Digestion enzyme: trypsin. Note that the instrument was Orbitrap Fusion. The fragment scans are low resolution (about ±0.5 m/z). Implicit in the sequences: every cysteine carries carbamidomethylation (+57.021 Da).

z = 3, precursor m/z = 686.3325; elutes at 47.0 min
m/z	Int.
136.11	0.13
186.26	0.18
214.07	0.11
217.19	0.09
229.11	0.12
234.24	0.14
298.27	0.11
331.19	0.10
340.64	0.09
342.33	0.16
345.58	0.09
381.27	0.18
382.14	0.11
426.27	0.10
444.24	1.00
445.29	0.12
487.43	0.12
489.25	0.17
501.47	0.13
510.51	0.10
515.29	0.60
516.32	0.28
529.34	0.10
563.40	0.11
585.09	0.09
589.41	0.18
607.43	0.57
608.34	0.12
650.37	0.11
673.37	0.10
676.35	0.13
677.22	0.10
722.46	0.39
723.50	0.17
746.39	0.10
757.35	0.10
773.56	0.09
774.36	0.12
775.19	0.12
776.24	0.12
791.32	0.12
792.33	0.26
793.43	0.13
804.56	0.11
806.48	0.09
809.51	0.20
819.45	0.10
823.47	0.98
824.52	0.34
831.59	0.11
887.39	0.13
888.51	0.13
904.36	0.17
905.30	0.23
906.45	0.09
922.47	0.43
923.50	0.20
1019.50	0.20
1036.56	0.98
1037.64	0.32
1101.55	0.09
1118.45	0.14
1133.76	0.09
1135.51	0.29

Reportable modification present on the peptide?
No modifications to list.

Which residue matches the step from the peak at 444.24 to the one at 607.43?
A difference of 163.19 is observed; it matches tyrosine (Y), residue mass 163.06.

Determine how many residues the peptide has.
The peptide is 19 residues long.

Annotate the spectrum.
234.24 → y_2 +SK
444.24 → y_4 +PL
607.43 → y_5 +Y
722.46 → y_6 +D
823.47 → y_7 +T
1036.56 → y_9 +NV
331.19 → b_4
1135.51 → b_11
217.19 → y_2-NH3
426.27 → y_4-H2O
589.41 → y_5-H2O
806.48 → y_7-NH3
1019.50 → y_9-NH3
791.32 → b_8-H2O
792.33 → b_8-NH3
922.47 → b_9 or y_8
136.11 → immonium Y
445.29 → y_4 13C
608.34 → y_5 13C
723.50 → y_6 13C
793.43 → b_8-NH3 13C
824.52 → y_7 13C
1037.64 → y_9 13C

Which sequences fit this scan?
GGDTSYNNLVNVTDYPLSK (almost certain, 99%)

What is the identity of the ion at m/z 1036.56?
That's y_9 at m/z 1036.56, in other words the last 9 residues (NVTDYPLSK), charge 1+.

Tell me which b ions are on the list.
b4 and b11.

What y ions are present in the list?
y2, y4, y5, y6, y7 and y9.